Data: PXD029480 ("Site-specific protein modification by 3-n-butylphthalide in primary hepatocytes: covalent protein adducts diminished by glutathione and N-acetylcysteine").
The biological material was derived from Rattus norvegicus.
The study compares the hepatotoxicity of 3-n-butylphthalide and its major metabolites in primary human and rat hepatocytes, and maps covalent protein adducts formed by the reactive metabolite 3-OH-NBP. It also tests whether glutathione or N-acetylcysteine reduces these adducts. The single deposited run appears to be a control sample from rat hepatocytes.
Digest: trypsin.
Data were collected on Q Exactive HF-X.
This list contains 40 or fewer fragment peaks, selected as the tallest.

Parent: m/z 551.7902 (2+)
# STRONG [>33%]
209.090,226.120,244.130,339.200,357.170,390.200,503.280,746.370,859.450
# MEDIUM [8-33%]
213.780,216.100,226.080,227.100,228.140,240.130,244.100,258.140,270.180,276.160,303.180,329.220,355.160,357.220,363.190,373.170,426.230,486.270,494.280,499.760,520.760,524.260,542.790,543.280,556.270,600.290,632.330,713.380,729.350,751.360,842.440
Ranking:
1. DKLNEINEK: very strong, 99%
Theoretical neutral mass: 1101.5666 Da
Precursor error: -0.7 ppm
Explained intensity: 69%
Bond coverage: 7 of 8
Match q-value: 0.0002
From protein: Carbamoyl-phosphate synthase [ammonia], mitochondrial (Cps1, P07756)
Location: 552-560
Ions assigned: 859.450 y7 | 746.370 y6 | 226.120 b2-H2O | 390.200 y3 | 244.130 b2 | 503.280 y4 | 339.200 b3-H2O | 258.140 y2-H2O | 494.280 y8++ | 632.330 y5 | 543.280 prec-NH3++ | 373.170 y3-NH3 | 600.290 b5 | 729.350 y6-NH3 | 276.160 y2 | 357.220 b3 | 227.100 b2-NH3 | 542.790 prec-H2O++ | 329.220 a3 | 842.440 y7-NH3 | 713.380 b6